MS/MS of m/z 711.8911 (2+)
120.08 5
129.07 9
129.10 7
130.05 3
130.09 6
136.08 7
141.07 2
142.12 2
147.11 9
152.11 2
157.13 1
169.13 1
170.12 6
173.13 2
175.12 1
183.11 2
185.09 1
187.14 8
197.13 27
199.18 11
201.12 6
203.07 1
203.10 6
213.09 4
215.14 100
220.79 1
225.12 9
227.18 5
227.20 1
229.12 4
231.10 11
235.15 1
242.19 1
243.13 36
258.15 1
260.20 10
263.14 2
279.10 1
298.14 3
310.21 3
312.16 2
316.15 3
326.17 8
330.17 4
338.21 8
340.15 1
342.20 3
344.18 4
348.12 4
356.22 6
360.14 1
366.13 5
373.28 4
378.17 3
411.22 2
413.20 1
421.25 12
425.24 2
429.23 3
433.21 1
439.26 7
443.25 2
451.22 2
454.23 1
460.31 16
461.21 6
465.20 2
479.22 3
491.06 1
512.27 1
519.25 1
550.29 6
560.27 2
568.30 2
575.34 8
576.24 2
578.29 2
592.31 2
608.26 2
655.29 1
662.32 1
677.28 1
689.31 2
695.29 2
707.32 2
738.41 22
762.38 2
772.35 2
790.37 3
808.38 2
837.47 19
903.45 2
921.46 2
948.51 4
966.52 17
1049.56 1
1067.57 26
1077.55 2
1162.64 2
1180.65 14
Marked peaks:
147.11 y1
260.20 y2
373.28 y3
460.31 y4
575.34 y5
738.41 y6
837.47 y7
966.52 y8
1067.57 y9
1180.65 y10
243.13 b2
356.22 b3
129.10 y1-H2O
130.09 y1-NH3
242.19 y2-H2O
948.51 y8-H2O
1049.56 y9-H2O
1162.64 y10-H2O
225.12 b2-H2O
338.21 b3-H2O
439.26 b4-H2O
568.30 b5-H2O
215.14 a2
173.13 internal-SL-CO
183.11 internal-SL-H2O
199.18 internal-IL-CO
201.12 internal-SL
203.07 internal-DS
203.10 internal-TE-CO
213.09 internal-TE-H2O
227.18 internal-IL
229.12 internal-EV
231.10 internal-TE
235.15 internal-VY-CO
263.14 internal-VY
279.10 internal-YD
298.14 internal-DSL-H2O
312.16 internal-TEV-H2O
316.15 internal-DSL
326.17 internal-LTE-H2O
330.17 internal-TEV
344.18 internal-LTE
348.12 internal-YDS-H2O
366.13 internal-YDS
378.17 internal-VYD
429.23 internal-DSLI
443.25 internal-LTEV
465.20 internal-VYDS
479.22 internal-YDSL
136.08 immonium Y
First choice: EILTEVYDSLIK
Confidence in the match: almost certain
Theoretical neutral mass: 1421.7654 Da
Share of listed intensity explained: 74%
Bonds covered: 10 of 11
Precursor neutral mass: 1421.768 Da
Order taken from the database: E1-I2

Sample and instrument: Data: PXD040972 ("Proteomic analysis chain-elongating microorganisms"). The sample: organism: Clostridium kluyveri-dominated enrichment culture; material: cell pellet; medium: mineral medium. Digestion of the proteins employed trypsin. The instrument was Q Exactive, and the fragmentation method was HCD.